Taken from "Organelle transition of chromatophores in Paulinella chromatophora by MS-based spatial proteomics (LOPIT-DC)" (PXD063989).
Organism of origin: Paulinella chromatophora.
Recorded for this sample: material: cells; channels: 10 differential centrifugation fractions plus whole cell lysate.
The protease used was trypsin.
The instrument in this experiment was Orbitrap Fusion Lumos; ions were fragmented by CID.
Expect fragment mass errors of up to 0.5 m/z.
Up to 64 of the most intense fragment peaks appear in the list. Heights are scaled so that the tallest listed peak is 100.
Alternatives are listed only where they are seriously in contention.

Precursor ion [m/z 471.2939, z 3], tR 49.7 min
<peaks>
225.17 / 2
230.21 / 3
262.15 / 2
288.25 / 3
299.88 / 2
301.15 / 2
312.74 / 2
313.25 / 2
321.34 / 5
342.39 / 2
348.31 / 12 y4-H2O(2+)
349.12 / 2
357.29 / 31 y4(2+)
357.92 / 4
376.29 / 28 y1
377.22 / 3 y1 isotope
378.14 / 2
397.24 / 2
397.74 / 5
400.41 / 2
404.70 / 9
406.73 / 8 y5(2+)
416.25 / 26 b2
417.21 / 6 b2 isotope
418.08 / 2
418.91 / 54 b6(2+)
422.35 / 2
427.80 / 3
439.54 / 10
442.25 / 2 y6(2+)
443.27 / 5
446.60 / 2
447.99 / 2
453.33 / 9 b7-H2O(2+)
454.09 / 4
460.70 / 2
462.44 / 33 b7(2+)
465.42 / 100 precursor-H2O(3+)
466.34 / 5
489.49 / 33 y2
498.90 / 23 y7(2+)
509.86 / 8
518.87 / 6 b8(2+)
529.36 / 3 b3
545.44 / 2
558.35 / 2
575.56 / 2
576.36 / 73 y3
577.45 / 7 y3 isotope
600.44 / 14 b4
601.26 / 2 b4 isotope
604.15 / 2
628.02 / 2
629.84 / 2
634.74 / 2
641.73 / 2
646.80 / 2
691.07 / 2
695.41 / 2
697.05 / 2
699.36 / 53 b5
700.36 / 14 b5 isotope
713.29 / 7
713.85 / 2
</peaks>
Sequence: (tmt)-ADIAVHSLK(tmt) - 99%
Calculated mass: 1410.8600 Da; Bonds covered: 7 of 8; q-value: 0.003; Precursor neutral mass: 1410.860 Da; Stretches of unproven order: A1-D2